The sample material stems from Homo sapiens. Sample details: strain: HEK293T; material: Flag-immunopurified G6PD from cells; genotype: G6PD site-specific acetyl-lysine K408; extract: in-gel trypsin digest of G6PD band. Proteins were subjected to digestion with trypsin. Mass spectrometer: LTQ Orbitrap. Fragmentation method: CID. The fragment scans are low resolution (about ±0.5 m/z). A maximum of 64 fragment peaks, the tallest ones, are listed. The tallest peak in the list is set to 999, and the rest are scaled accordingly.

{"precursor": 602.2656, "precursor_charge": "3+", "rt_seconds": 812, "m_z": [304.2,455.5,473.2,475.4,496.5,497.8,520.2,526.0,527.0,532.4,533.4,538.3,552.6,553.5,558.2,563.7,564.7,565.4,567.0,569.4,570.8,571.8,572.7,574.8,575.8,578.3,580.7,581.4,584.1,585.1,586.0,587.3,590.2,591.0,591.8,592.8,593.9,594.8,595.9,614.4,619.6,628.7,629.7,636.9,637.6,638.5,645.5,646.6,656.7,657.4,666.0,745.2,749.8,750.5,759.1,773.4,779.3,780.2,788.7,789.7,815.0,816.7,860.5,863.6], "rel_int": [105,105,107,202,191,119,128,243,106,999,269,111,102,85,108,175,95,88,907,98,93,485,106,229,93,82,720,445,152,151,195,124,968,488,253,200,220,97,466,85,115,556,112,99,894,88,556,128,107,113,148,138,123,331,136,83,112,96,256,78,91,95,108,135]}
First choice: NIH[Carbamidomethyl]ESC[Carbamidomethyl]M[Oxidation]SQIGWNR
Reliability: 0.35
Other contenders: NIHE[Carbamidomethyl]SC[Carbamidomethyl]M[Oxidation]SQIGWNR (0.20); [Carbamidomethyl]-NIHESC[Carbamidomethyl]M[Oxidation]SQIGWNR (0.15)
The peaks do not settle the modification site.
Marked peaks under the best match: b7^2+ at 473.2 | y3 at 475.4 | y4 at 532.4 | y4 isotope at 533.4 | b9^2+ at 580.7 | b10^2+ at 637.6 | y5 at 645.5 | y5 isotope at 646.6 | b11^2+ at 666.0 | b12^2+ at 759.1 | y6 at 773.4 | y7 at 860.5